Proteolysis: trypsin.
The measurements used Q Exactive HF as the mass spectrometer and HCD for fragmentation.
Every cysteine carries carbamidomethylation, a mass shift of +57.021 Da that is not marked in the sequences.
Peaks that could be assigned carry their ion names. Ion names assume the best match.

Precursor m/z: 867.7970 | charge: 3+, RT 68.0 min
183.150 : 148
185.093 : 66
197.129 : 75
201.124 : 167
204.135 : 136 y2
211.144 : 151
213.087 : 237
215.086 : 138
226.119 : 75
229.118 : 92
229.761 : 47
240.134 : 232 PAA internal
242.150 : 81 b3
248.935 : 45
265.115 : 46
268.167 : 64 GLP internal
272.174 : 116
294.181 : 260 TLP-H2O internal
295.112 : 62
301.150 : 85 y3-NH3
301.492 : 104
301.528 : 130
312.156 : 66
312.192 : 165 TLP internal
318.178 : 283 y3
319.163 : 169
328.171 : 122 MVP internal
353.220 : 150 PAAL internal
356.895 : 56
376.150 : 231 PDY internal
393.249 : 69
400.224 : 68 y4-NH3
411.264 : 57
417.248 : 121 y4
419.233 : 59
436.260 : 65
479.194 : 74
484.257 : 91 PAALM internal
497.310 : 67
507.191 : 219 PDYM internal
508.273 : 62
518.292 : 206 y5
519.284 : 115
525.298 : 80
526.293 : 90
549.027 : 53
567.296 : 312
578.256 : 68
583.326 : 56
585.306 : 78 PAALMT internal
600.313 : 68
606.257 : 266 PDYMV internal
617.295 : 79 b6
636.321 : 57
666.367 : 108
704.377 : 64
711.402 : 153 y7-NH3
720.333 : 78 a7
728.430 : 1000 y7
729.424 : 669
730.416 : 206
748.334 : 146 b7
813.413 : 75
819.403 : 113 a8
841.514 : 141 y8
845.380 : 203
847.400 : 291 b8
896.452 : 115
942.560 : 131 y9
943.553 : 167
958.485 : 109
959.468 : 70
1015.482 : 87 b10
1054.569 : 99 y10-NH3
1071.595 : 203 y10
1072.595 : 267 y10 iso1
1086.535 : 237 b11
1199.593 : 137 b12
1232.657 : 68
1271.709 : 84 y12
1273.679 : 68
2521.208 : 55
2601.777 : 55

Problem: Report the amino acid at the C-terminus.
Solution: That is lysine (K).

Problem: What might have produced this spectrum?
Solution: AGLPDYMVPAALMTVETLPLTVNGK
Confidence: 0.99

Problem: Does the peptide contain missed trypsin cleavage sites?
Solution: None were missed.

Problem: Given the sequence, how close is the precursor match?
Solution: m/z calculated: 867.7937. Resulting error: +3.8 ppm.